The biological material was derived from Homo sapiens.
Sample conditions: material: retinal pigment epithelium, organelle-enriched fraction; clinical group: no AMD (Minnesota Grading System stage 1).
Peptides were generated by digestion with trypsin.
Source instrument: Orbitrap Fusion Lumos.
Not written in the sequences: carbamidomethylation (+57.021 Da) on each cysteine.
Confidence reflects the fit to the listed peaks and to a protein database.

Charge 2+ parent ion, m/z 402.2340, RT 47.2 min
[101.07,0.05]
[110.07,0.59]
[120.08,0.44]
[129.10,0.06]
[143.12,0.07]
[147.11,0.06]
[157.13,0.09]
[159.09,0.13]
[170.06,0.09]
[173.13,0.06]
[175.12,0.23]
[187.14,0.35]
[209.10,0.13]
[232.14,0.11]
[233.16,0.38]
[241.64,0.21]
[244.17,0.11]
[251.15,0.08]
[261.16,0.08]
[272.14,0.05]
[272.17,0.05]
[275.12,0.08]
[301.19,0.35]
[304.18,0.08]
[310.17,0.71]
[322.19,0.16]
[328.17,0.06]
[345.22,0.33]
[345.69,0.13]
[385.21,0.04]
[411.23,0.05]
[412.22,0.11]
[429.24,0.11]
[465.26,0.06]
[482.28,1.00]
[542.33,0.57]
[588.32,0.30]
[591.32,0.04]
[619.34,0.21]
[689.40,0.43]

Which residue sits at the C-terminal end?
The residue is arginine (R).

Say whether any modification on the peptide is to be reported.
No reportable modification.

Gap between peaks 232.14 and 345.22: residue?
Gap of 113.08 observed, consistent with residue mass 113.08 for leucine or isoleucine (L/I).

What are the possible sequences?
ALHHLGR - secure, 99%

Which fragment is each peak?
110.07 (imm(H)) | 157.13 (a2) | 175.12 (y1) | 232.14 (y2) | 241.64 (y4^2+) | 251.15 (int(LH)) | 275.12 (int(HH)) | 304.18 (b3-H2O) | 310.17 (y5^2+) | 322.19 (b3) | 345.22 (y3) | 465.26 (y4-NH3) | 482.28 (y4) | 619.34 (y5)

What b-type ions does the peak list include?
b3.

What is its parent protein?
Leucine-rich repeat and guanylate kinase domain-containing protein (LRGUK, Q96M69), residues 114 to 120.